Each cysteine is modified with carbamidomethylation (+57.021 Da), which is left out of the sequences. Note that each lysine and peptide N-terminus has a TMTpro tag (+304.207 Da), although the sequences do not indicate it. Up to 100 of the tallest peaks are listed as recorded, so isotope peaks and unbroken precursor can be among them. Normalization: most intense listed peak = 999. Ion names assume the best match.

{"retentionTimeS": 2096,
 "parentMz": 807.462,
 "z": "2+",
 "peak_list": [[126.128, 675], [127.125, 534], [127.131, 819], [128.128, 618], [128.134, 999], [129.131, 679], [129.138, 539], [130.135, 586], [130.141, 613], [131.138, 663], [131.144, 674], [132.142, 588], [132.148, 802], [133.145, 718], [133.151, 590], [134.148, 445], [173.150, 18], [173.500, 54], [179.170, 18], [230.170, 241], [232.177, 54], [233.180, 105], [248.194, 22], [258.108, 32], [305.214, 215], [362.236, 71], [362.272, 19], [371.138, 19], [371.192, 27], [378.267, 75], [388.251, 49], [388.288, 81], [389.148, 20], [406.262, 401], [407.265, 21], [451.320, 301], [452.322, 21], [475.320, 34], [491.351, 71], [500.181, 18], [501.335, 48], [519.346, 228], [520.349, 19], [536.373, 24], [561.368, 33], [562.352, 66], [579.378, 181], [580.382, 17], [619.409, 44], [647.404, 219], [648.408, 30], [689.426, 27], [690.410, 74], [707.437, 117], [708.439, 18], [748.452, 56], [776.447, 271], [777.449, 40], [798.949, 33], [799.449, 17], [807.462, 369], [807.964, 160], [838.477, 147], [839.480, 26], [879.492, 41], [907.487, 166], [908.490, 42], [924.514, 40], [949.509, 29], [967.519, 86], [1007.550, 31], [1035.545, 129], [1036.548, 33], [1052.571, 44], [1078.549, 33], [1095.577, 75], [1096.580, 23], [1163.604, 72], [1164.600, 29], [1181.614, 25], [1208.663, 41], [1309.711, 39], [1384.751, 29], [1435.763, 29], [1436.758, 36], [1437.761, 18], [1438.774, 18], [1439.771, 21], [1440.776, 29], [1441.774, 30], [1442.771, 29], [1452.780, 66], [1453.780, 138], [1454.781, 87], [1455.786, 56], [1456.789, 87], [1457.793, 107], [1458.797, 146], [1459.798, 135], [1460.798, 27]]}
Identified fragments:
  451.320 y1
  579.378 y2
  707.437 y3
  838.477 y4
  967.519 y5
  1095.577 y6
  1208.663 y7
  406.262 b1
  519.346 b2
  647.404 b3
  776.447 b4
  907.487 b5
  1035.545 b6
  1163.604 b7
  561.368 y2-H2O
  562.352 y2-NH3
  689.426 y3-H2O
  690.410 y3-NH3
  949.509 y5-H2O
  1078.549 y6-NH3
  501.335 b2-H2O
  378.267 a1
  491.351 a2
  619.409 a3
  748.452 a4
  879.492 a5
  1007.550 a6
  798.949 precursor-NH3²⁺
  807.462 precursor²⁺
  258.108 internal QE
  371.138 internal QEM-H2O
  371.192 internal IQE
  389.148 internal QEM
  305.214 intact tag
  126.128 reporter
  127.125 reporter
  127.131 reporter
  128.128 reporter
  128.134 reporter
  129.131 reporter
  129.138 reporter
  130.135 reporter
  130.141 reporter
  131.138 reporter
  131.144 reporter
  132.142 reporter
  132.148 reporter
  133.145 reporter
  133.151 reporter
  134.148 reporter
  407.265 b1 isotope
  452.322 y1 isotope
  520.349 b2 isotope
  580.382 y2 isotope
  648.408 b3 isotope
  708.439 y3 isotope
  777.449 b4 isotope
  799.449 precursor-NH3²⁺ isotope
  807.964 precursor²⁺ isotope
  839.480 y4 isotope
  908.490 b5 isotope
  1036.548 b6 isotope
  1096.580 y6 isotope
  1164.600 b7 isotope
Best hit: TIQEMQQK
Chance of being right: 99%
Formula: C57[13C]14H122N14[15N]4O21S | Theoretical neutral mass: 1612.9104 Da | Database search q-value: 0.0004 | Order taken from the database: none

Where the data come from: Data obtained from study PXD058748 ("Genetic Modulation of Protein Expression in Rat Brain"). Derived from Rattus norvegicus. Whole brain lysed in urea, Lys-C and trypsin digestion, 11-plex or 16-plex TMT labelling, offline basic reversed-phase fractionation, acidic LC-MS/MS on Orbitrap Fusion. Experimental condition: material: whole brain. Cleaved with trypsin. Instrument and fragmentation method: Orbitrap Fusion, HCD.